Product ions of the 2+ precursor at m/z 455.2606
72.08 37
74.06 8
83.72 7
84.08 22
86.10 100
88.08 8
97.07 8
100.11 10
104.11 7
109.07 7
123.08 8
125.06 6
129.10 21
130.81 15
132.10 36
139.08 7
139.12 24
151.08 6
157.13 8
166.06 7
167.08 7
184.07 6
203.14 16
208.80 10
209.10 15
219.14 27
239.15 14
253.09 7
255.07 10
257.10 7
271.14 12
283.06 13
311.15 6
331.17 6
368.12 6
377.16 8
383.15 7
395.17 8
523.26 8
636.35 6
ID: VHAQSLAAL
Certainty: very likely
Close rivals: HLQGSLAAL (long shot)
Modified residues: none | Monoisotopic mass: 908.5080 Da | Bond coverage: 4 of 8 | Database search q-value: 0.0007 | Protein match: Exportin-6 (XPO6, Q96QU8) | Observed mass: 908.507 Da | Residues the ladder does not order: V1-S5
Fragment matches, assuming the first: 86.10 [L/I immonium]; 72.08 [V immonium]; 132.10 [y1]; 203.14 [y2]; 523.26 [b5]; 636.35 [b6]

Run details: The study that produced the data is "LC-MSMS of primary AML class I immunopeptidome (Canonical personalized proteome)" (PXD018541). Sample organism: Homo sapiens. The peptides were not produced by a protease digestion step. Tandem mass spectra were obtained on Q Exactive HF.